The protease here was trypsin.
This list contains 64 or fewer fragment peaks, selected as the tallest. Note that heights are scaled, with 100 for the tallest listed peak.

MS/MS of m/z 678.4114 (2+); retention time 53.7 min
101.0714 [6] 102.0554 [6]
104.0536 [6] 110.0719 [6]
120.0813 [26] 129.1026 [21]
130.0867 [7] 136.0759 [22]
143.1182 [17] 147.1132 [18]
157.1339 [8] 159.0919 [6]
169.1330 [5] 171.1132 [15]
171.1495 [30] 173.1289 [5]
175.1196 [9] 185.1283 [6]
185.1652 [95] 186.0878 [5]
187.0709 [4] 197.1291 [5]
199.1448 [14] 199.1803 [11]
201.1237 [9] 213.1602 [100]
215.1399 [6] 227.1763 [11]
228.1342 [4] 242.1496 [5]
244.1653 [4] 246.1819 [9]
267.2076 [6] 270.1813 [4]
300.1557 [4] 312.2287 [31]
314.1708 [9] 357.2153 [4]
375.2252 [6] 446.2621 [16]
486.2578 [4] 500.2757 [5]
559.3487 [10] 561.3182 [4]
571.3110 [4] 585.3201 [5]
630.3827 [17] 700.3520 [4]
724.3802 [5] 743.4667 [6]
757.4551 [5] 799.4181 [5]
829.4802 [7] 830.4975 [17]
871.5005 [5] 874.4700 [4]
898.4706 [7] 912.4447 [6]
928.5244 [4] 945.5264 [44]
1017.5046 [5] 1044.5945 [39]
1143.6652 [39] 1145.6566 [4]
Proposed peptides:
- LVVVDSLALAEVK (prob. 99%)
PTMs: none
Calculated monoisotopic mass: 1354.8072 Da
Error: +0.8 ppm
Cleavages seen: 11 of 12
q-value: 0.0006
Peak annotations: 102.0554 Imm-E, 129.1026 y1-H2O, 130.0867 y1-NH3, 147.1132 y1, 157.1339 int(LA-CO), 171.1495 int(VV-CO), 173.1289 int(SL-CO), 185.1283 int(LA), 185.1652 a2, 199.1448 int(VV), 201.1237 int(SL), 213.1602 b2, 246.1819 y2, 300.1557 int(AEV), 312.2287 b3, 314.1708 int(VVD), 357.2153 y3-H2O, 375.2252 y3, 446.2621 y4, 559.3487 y5, 630.3827 y6, 743.4667 y7, 830.4975 y8, 945.5264 y9, 1044.5945 y10, 1143.6652 y11